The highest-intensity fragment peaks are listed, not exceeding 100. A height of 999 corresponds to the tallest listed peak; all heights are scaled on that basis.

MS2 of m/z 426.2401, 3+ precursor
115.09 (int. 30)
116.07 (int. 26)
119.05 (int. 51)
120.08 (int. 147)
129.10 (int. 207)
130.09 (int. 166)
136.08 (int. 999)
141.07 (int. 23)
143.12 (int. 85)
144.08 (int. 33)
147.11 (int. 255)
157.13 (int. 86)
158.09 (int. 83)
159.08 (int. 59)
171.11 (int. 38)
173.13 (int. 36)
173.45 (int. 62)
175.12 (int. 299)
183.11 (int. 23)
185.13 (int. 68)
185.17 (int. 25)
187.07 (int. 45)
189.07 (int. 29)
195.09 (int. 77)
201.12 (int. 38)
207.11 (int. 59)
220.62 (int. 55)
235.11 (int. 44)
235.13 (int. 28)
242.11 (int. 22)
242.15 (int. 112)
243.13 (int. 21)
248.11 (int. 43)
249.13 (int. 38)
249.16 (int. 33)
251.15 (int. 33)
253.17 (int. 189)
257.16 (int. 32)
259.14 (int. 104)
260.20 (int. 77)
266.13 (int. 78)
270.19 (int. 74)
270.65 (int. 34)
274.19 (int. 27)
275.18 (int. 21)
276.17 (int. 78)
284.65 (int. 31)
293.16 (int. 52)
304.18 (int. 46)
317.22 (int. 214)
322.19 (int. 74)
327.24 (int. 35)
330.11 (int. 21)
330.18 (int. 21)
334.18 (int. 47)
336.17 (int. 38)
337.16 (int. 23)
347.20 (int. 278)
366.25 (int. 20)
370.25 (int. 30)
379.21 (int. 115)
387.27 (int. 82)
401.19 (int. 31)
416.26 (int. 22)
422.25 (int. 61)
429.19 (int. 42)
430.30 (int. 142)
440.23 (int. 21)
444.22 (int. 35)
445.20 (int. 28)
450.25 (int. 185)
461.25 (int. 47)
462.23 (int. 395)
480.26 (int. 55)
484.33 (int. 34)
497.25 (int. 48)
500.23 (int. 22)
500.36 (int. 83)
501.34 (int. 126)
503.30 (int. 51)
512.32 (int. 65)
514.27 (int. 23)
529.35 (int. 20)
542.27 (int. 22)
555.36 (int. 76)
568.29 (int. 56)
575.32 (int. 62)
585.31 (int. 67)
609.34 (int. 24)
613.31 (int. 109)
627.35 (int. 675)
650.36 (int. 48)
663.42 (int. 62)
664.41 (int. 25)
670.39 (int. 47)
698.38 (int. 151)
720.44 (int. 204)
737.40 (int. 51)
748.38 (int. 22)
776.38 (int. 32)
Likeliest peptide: ALHGAYYALGLK
How sure: high, 99%
Lower-ranked matches: nothing close
Modifications: none
Chemical formula: C61H93N15O15
Calculated mass: 1275.6976 Da
Error: +0.7 ppm
Share of listed intensity explained: 39%
Bonds covered: 10 of 11
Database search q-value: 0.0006
Protein: UDP-4-keto-6-deoxy-N-acetylglucosamine 4-aminotransferase (pseC, D5RFF7)
Protein positions: 59-70
Species: Fusobacterium nucleatum
Neutral mass: 1275.698 Da
Order taken from the database: A1-L2
Labelled peaks: y1-H2O 129.10; y1-NH3 130.09; imm Y 136.08; y1 147.11; a2 157.13; b2 185.13; internal ALG 242.15; y2 260.20; internal HGA 266.13; b3-H2O 304.18; y3 317.22; b3 322.19; b4 379.21; a5 422.25; internal HGAY 429.19; y4 430.30; b5 450.25; y5 501.34; a6 585.31; b6 613.31; y6 664.41; a7 748.38; b7 776.38

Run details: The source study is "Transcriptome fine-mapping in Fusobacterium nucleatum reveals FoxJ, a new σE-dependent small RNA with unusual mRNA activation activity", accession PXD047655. Sample organism: Fusobacterium nucleatum subsp. nucleatum ATCC 23726. Recorded for this sample: strain: ATCC 23726; material: cells; genome: NZ_CP028109.1. The sample was digested using trypsin. Acquisition details: instrument Orbitrap Fusion, fragmentation HCD.